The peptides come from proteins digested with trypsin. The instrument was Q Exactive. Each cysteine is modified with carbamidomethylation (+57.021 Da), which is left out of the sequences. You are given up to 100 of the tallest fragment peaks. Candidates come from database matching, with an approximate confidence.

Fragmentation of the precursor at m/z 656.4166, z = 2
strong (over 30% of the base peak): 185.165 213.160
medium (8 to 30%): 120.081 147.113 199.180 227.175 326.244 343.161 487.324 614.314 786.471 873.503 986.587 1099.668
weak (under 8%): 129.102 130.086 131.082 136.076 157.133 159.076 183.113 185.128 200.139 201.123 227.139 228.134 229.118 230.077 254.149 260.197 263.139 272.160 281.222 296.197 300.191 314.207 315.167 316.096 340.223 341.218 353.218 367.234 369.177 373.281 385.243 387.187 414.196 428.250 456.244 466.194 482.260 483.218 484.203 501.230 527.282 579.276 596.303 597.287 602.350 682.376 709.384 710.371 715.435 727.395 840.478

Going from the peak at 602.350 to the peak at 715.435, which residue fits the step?
The separation is 113.085, consistent with leucine or isoleucine (L/I) at residue mass 113.084.

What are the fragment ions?
147.113 → y1 +K
260.197 → y2 +I
373.281 → y3 +L
487.324 → y4 +N
602.350 → y5 +D
715.435 → y6 +I
786.471 → y7 +A
873.503 → y8 +S
986.587 → y9 +L
1099.668 → y10 +L
213.160 → b2 +IV
326.244 → b3 +L
129.102 → y1-H2O
130.086 → y1-NH3
428.250 → y8-H2O²⁺
185.165 → a2
131.082 → internal-SA-CO
157.133 → internal-AI-CO
159.076 → internal-SA
183.113 → internal-LS-H2O
185.128 → internal-AI
199.180 → internal-LL-CO
200.139 → internal-NL-CO
201.123 → internal-LS
227.175 → internal-LL
228.134 → internal-NL
229.118 → internal-ID
230.077 → internal-DN
254.149 → internal-LSA-H2O
272.160 → internal-LSA
296.197 → internal-LLS-H2O
314.207 → internal-LLS
341.218 → internal-NLI
343.161 → internal-IDN
385.243 → internal-LLSA
387.187 → internal-SAID
414.196 → internal-AIDN
456.244 → internal-IDNL

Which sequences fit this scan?
#1 IVLLSAIDNLIK - almost certain